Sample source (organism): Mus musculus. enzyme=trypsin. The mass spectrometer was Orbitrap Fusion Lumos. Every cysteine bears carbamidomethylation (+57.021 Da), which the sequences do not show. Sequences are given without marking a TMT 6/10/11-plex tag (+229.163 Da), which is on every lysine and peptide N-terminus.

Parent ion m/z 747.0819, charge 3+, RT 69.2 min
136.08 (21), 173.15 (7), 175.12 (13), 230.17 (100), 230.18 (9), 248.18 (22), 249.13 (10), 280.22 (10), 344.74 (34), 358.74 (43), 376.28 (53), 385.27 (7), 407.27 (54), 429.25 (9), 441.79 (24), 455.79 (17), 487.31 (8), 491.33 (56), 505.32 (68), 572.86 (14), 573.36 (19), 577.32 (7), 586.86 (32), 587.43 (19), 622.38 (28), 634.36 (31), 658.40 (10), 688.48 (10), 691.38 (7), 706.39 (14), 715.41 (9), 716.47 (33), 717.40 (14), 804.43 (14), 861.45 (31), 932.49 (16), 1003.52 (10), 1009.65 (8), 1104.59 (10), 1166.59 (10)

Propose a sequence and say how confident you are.
KEPPVYAAGSM(ox)EEK [very high]

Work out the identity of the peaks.
- 230.17: whole tag
- 505.32: y2
- 407.27: b3++
- 376.28: y1
- 358.74: b2++
- 716.47: b2
- 586.86: b6++
- 861.45: y6-CH4SO
- 634.36: y3
- 622.38: b7++
- 136.08: imm. Y
- 587.43: b1
- 455.79: b4++
- 932.49: b13++
- 804.43: y5-CH4SO
- 717.40: y4-CH4SO
- 1003.52: y8-CH4SO
- 688.48: a2
- 1166.59: y9-CH4SO
- 1009.65: b5
- 487.31: y2-H2O